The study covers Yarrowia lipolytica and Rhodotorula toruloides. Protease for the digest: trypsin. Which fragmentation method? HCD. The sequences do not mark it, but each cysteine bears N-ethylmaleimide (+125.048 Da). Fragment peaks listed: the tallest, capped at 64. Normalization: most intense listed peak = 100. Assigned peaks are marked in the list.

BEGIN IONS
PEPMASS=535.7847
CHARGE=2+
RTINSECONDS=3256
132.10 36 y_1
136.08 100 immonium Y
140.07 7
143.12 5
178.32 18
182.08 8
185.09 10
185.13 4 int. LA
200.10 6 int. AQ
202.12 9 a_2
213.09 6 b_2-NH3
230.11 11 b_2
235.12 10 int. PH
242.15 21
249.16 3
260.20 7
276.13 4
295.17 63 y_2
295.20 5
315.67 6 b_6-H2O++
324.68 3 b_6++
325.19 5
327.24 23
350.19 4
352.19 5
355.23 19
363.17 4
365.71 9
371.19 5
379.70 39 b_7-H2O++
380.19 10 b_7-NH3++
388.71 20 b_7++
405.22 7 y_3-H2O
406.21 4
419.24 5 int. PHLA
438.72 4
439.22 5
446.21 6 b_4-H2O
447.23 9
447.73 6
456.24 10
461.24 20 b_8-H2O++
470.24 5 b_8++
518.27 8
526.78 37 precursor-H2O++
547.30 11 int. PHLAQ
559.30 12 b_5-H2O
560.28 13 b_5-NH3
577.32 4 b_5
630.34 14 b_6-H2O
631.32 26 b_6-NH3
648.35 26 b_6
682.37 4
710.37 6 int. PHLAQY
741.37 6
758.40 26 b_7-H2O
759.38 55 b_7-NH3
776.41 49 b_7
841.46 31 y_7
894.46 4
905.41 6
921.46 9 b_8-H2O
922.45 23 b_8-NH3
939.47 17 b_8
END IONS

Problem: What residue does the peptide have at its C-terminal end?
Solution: Leucine or isoleucine, L/I.

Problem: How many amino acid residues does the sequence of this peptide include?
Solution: 9 amino acid residues.

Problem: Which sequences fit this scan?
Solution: QTPHLAQYL [0.98]

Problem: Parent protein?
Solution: 60S ribosomal protein L6 (Rt10032_c14g5295, A0A511KLN4, Rhodotorula toruloides), residues 236 to 244; the same sequence is also encoded elsewhere (other genes: 3).

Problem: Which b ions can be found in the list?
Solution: b2, b5, b6, b7 and b8.

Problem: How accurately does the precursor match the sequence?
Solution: The calculated m/z equals 535.7851; accordingly, the error equals -0.7 ppm.

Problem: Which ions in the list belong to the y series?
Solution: y1, y2 and y7.